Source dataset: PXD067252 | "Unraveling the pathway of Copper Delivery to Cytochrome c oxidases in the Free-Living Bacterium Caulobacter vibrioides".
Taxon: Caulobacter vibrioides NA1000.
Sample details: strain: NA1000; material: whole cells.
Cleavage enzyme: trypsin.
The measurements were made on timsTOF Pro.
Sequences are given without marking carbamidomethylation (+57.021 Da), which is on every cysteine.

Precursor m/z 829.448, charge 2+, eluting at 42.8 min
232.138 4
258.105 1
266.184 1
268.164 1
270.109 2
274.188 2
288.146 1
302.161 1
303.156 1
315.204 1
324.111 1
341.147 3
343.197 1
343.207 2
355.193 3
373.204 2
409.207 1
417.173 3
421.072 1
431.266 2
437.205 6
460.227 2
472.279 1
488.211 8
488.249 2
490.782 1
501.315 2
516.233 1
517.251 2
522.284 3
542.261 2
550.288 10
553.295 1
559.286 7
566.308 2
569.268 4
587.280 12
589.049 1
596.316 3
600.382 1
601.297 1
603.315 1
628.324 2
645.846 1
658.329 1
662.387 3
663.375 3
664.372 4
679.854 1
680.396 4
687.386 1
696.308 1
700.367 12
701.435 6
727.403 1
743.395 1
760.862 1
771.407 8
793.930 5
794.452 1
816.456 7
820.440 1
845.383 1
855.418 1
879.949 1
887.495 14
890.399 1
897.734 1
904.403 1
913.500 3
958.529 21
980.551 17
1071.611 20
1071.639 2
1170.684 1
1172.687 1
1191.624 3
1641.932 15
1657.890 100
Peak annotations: y2 = 232.138 | int PGD = 270.109 | b4 = 341.147 | int PGDF = 417.173 | int FVLA = 431.266 | b5 = 488.211 | y5 = 501.315 | a6 = 559.286 | b6-H2O = 569.268 | b6 = 587.280 | y6 = 600.382 | b7 = 700.367 | y7 = 701.435 | b8 = 771.407 | y16 2+ = 793.930 | y8 = 816.456 | precursor-H2O 2+ = 820.440 | y9 = 887.495 | y10 = 958.529 | y11 = 1071.611 | y12 = 1170.684 | precursor = 1657.890
Proposed sequence: APGDFVLAADTVVAVGR
How sure: 99%
Formula: C74H120N20O23; Bond coverage: 11 of 16; Neutral mass: 1656.881 Da